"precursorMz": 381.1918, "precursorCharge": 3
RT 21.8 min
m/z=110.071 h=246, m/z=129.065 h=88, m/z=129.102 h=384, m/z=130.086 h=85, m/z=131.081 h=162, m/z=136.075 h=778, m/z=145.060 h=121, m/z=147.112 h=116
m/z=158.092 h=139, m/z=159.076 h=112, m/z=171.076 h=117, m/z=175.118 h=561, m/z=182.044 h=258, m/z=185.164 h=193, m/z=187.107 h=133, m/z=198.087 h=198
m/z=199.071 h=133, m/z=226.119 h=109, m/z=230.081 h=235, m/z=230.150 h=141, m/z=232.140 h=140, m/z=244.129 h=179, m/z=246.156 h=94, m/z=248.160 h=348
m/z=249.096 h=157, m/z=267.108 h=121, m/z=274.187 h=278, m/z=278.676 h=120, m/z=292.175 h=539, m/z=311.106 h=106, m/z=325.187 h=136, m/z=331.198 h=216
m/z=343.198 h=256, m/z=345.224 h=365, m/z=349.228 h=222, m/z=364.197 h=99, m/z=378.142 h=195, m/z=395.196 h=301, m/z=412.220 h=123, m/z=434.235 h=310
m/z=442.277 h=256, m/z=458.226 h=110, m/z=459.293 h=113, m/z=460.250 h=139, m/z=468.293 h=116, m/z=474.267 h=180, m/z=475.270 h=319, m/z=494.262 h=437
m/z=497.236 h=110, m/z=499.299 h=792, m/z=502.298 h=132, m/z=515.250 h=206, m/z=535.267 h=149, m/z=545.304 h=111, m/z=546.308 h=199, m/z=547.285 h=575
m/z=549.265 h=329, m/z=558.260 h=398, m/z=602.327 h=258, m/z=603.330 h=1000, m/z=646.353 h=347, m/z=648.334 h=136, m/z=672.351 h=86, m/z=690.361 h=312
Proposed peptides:
- TQEHVSGEVR	0.90
Modified residues: none; Bond coverage: 5 of 9; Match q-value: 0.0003; Species: Mycobacterium tuberculosis; Precursor neutral mass: 1140.554 Da; Stretches of unproven order: T1-H4, G7-E8
Explained peaks:
m/z 110.07: imm(H)
m/z 158.09: y1-17
m/z 175.12: y1
m/z 274.19: y2
m/z 460.25: y4
m/z 547.29: y5
m/z 646.35: y6
Probable second peptide in the scan: KDVDGAYM[Oxidation]TK, 3+, precursor 381.85. Ions: y1 147.11, b2 244.13, y2 248.16, b3 343.20, y3 395.20, b4 458.23, b5 515.25, y4 558.26

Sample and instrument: The sample is from Mycobacterium tuberculosis H37Rv. Digestion protease: trypsin. For these measurements the instrument was Orbitrap Eclipse.